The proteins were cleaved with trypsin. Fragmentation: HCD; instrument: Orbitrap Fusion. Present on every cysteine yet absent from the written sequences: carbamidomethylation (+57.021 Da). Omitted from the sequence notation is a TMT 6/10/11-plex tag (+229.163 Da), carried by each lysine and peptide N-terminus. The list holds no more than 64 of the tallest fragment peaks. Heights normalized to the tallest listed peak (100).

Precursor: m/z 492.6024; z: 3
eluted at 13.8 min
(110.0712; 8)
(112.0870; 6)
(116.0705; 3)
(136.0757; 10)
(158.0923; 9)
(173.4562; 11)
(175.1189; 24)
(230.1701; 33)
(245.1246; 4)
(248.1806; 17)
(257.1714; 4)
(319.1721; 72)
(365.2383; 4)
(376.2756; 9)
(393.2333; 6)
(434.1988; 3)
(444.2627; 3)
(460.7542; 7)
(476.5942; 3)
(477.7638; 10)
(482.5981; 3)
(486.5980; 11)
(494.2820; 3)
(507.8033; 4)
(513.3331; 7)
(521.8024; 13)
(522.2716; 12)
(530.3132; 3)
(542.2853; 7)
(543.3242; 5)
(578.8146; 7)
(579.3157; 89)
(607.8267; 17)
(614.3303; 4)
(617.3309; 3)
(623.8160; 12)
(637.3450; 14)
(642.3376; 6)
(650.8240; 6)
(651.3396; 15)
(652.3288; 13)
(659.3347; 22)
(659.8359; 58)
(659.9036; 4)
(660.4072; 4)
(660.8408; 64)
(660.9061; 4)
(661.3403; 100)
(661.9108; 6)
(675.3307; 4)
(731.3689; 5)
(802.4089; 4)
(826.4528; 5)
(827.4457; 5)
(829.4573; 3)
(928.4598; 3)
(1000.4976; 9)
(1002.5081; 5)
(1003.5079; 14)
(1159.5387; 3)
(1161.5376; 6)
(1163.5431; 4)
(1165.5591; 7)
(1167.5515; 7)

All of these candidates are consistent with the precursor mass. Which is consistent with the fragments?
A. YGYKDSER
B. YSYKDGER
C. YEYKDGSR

C (YEYKDGSR).

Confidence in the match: 99%
What each peak is:
mz,ion
112.0870,immonium R-17
136.0757,immonium Y
158.0923,y1-17
175.1189,y1
230.1701,whole tag
245.1246,y2-17
319.1721,y3
365.2383,a1
393.2333,b1
434.1988,y4
477.7638,y6^2
486.5980,precursor-18^3
494.2820,a2
521.8024,b4^2
522.2716,b2
530.3132,int. KDG
542.2853,y7^2
579.3157,b5^2
607.8267,b6^2
642.3376,b7-18^2
651.3396,b7^2